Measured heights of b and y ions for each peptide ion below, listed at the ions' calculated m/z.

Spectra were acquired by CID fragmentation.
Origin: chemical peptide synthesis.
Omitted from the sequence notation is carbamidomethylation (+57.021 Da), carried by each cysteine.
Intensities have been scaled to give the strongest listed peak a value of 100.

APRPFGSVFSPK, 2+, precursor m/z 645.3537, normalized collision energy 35
(244.166, 30) = y2
(325.198, 7) = b3
(331.198, 14) = y3
(332.687, 2) = y6(2+)
(357.190, 1) = b7(2+)
(361.198, 1) = y7(2+)
(406.724, 2) = b8(2+)
(434.732, 1) = y8(2+)
(478.266, 7) = y4
(480.259, 2) = b9(2+)
(483.258, 2) = y9(2+)
(523.775, 7) = b10(2+)
(561.309, 12) = y10(2+)
(569.319, 2) = b5
(572.301, 5) = b11(2+)
(577.334, 2) = y5
(609.835, 6) = y11(2+)
(626.341, 4) = b6
(664.366, 1) = y6
(713.373, 5) = b7
(721.388, 2) = y7
(812.441, 29) = b8
(868.456, 1) = y8
(959.510, 46) = b9
(965.509, 31) = y9
(1046.542, 100) = b10
(1121.610, 1) = y10
(1143.595, 3) = b11
(1218.663, 1) = y11

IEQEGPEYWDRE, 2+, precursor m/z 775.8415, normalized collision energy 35
(243.134, 4) = b2
(304.162, 12) = y2
(371.193, 11) = b3
(419.188, 23) = y3
(449.190, 1) = y6(2+)
(497.717, 3) = y7(2+)
(500.235, 17) = b4
(526.228, 4) = y8(2+)
(557.257, 11) = b5
(590.749, 2) = y9(2+)
(605.268, 59) = y4
(654.778, 78) = y10(2+)
(702.315, 25) = b11(2+)
(719.299, 9) = y11(2+)
(768.331, 15) = y5
(783.352, 2) = b7
(897.374, 3) = y6
(946.415, 16) = b8
(994.427, 69) = y7
(1051.448, 100) = y8
(1132.495, 12) = b9
(1180.491, 37) = y9
(1247.521, 8) = b10
(1308.549, 16) = y10
(1403.623, 1) = b11
(1437.592, 1) = y11

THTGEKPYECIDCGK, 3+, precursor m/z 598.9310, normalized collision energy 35
(199.095, 1) = b4(2+)
(204.134, 1) = y2
(239.114, 18) = b2
(240.100, 4) = y4(2+)
(340.162, 2) = b3
(364.165, 12) = y3
(376.190, 1) = b7(2+)
(376.657, 1) = y6(2+)
(397.183, 1) = b4
(441.178, 1) = y7(2+)
(457.722, 1) = b8(2+)
(479.192, 4) = y4
(522.243, 2) = b9(2+)
(526.226, 2) = b5
(571.236, 5) = y9(2+)
(602.259, 1) = b10(2+)
(635.284, 4) = y10(2+)
(654.321, 1) = b6
(658.801, 1) = b11(2+)
(699.805, 1) = y11(2+)
(716.314, 9) = b12(2+)
(728.316, 26) = y12(2+)
(751.373, 1) = b7
(752.307, 4) = y6
(778.840, 100) = y13(2+)
(824.840, 3) = b14(2+)
(847.369, 1) = y14(2+)
(881.349, 2) = y7
(914.437, 1) = b8
(1043.479, 1) = b9
(1044.412, 1) = y8
(1141.465, 3) = y9
(1269.560, 1) = y10
(1316.594, 1) = b11
(1431.621, 1) = b12

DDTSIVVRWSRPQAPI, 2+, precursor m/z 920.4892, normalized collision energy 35
(300.192, 1) = y3
(332.109, 1) = b3
(419.141, 1) = b4
(428.250, 1) = y4
(443.735, 1) = b8(2+)
(525.303, 3) = y5
(532.225, 1) = b5
(555.812, 1) = y9(2+)
(580.291, 1) = b10(2+)
(605.346, 1) = y10(2+)
(631.293, 1) = b6
(654.880, 1) = y11(2+)
(658.341, 2) = b11(2+)
(681.404, 2) = y6
(706.868, 1) = b12(2+)
(711.422, 2) = y12(2+)
(730.362, 1) = b7
(754.938, 1) = y13(2+)
(768.436, 3) = y7
(770.897, 5) = b13(2+)
(805.462, 100) = y14(2+)
(862.976, 39) = y15(2+)
(886.463, 3) = b8
(954.516, 6) = y8
(1072.542, 1) = b9
(1110.617, 1) = y9
(1159.574, 1) = b10
(1209.685, 1) = y10
(1308.754, 1) = y11
(1315.675, 2) = b11
(1412.728, 1) = b12
(1421.838, 1) = y12
(1508.870, 1) = y13
(1540.787, 1) = b13
(1611.824, 1) = b14
(1708.877, 1) = b15

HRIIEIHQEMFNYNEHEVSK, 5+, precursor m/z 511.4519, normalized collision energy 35
(147.113, 1) = y1
(167.110, 1) = y3(2+)
(174.117, 1) = b4(3+)
(200.443, 1) = y5(3+)
(204.129, 1) = b3(2+)
(217.131, 1) = b5(3+)
(231.632, 1) = y4(2+)
(234.145, 7) = y2
(254.826, 1) = b6(3+)
(260.671, 4) = b4(2+)
(281.472, 1) = y7(3+)
(294.167, 3) = b2
(300.161, 19) = y5(2+)
(300.512, 19) = b7(3+)
(325.193, 12) = b5(2+)
(333.213, 7) = y3
(335.826, 1) = y8(3+)
(343.198, 33) = b8(3+)
(364.682, 2) = y6(2+)
(373.840, 5) = y9(3+)
(381.735, 6) = b6(2+)
(386.212, 100) = b9(3+)
(407.251, 3) = b3
(421.704, 6) = y7(2+)
(422.863, 6) = y10(3+)
(429.892, 29) = b10(3+)
(450.264, 50) = b7(2+)
(462.256, 12) = y4
(466.543, 7) = y11(3+)
(478.915, 4) = b11(3+)
(503.235, 20) = y8(2+)
(514.293, 2) = b8(2+)
(516.930, 6) = b12(3+)
(520.335, 4) = b4
(552.244, 27) = y13(3+)
(560.257, 28) = y9(2+)
(571.284, 4) = b13(3+)
(578.815, 43) = b9(2+)
(597.930, 6) = y14(3+)
(599.315, 19) = y5
(609.298, 7) = b14(3+)
(633.791, 25) = y10(2+)
(635.625, 5) = y15(3+)
(644.335, 43) = b10(2+)
(649.378, 9) = b5
(652.312, 6) = b15(3+)
(699.311, 35) = y11(2+)
(716.334, 1) = y17(3+)
(717.869, 20) = b11(2+)
(728.357, 7) = y6
(741.013, 12) = b17(3+)
(754.028, 1) = y18(3+)
(762.462, 27) = b6
(763.833, 20) = y12(2+)
(774.036, 10) = b18(3+)
(774.891, 44) = b12(2+)
(827.862, 2) = y13(2+)
(842.400, 8) = y7
(856.422, 8) = b13(2+)
(896.391, 1) = y14(2+)
(899.521, 2) = b7
(913.444, 2) = b14(2+)
(952.933, 1) = y15(2+)
(1005.464, 3) = y8
(1111.016, 1) = b17(2+)
(1119.506, 1) = y9
(1130.539, 1) = y18(2+)
(1156.622, 1) = b9
(1204.066, 1) = b19(2+)
(1266.575, 1) = y10
(1287.663, 1) = b10

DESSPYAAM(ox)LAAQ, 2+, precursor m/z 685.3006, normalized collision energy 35
(218.114, 12) = y2
(245.077, 10) = b2
(289.151, 6) = y3
(332.109, 9) = b3
(402.235, 24) = y4
(419.141, 16) = b4
(516.194, 4) = b5
(549.270, 66) = y5
(620.307, 100) = y6
(691.344, 9) = y7
(750.294, 69) = b7
(821.331, 62) = b8
(854.408, 4) = y8
(951.460, 85) = y9
(968.367, 29) = b9
(1038.492, 13) = y10
(1081.451, 16) = b10
(1125.525, 5) = y11
(1152.488, 41) = b11
(1223.525, 67) = b12
(1254.567, 1) = y12